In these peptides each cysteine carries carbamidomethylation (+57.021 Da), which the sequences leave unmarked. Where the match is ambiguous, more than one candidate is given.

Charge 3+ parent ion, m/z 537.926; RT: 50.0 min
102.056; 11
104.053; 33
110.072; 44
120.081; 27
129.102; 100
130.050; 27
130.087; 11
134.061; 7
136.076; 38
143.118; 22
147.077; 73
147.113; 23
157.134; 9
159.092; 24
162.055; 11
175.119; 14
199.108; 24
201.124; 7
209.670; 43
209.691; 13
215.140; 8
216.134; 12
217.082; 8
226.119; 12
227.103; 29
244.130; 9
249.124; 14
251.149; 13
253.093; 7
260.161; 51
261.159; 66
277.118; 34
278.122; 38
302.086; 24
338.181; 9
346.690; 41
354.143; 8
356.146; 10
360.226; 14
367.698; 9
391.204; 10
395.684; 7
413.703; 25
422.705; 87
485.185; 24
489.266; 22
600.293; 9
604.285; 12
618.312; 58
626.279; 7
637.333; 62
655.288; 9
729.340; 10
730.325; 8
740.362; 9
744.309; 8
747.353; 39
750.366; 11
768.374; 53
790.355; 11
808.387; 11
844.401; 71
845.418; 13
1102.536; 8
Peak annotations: 147.113 (y1 +K), 261.159 (y2 +N), 360.226 (y3 +V), 489.266 (y4 +E), 618.312 (y5 +E), 747.353 (y6 +E), 844.401 (y7 +P), 422.705 (y7(2+)), 637.333 (b6), 768.374 (b7 +M), 129.102 (y1-H2O), 130.087 (y1-NH3), 244.130 (y2-NH3), 600.293 (y5-H2O), 729.340 (y6-H2O), 730.325 (y6-NH3), 413.703 (y7-H2O(2+)), 750.366 (b7-H2O), 143.118 (a2), 199.108 (int. PE-CO), 217.082 (int. SE), 227.103 (int. PE), 251.149 (int. IH), 338.181 (int. IHS), 354.143 (int. HSE), 356.146 (int. PEE), 485.185 (int. HSEM), 102.056 (immonium E), 104.053 (immonium M), 110.072 (immonium H)
Likeliest peptide: GIIHSEMPEEEVNK, 99%
Modifications: none
Molecular formula: C68H110N18O25S
Monoisotopic mass: 1610.7610 Da
Intensity explained: 59%
Cleavages seen: 8 of 13
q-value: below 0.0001
Stretches of unproven order: G1-E6

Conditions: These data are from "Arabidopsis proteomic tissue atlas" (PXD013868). Source species: Arabidopsis thaliana. Sample details: strain: Columbia-0; genotype: wild type. Protein digestion was performed with trypsin. Instrument: Q Exactive HF (fragmentation by HCD).